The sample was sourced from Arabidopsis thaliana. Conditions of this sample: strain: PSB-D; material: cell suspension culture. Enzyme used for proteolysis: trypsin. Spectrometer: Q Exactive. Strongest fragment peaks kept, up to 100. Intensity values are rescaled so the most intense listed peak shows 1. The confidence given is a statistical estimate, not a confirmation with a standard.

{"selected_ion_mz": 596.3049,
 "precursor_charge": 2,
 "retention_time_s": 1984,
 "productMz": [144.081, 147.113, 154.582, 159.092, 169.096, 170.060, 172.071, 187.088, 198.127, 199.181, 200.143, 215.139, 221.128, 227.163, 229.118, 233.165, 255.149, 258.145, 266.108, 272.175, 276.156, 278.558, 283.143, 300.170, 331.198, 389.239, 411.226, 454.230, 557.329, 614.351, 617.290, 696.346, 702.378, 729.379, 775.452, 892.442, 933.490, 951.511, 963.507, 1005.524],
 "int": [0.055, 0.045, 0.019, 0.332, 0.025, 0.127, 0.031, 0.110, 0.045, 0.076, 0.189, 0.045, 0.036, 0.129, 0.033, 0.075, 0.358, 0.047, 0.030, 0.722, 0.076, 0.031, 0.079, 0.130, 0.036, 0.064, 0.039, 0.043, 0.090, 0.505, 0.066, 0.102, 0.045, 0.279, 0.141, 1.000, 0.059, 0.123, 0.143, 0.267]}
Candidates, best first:
1) WLYDGPALEK (99%)
Elemental formula: C57H82N12O16
Calculated mass: 1190.5972 Da
Precursor error: -1.6 ppm
Explained intensity: 62%
Bond coverage: 8 of 9
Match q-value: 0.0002
Neutral mass: 1190.595 Da
Annotated peaks:
147.113  y1
276.156  y2
389.239  y3
557.329  y5
614.351  y6
729.379  y7
892.442  y8
1005.524  y9
300.170  b2
258.145  y2-H2O
272.175  a2
169.096  int. PA
411.226  int. PALE
159.092  Imm-W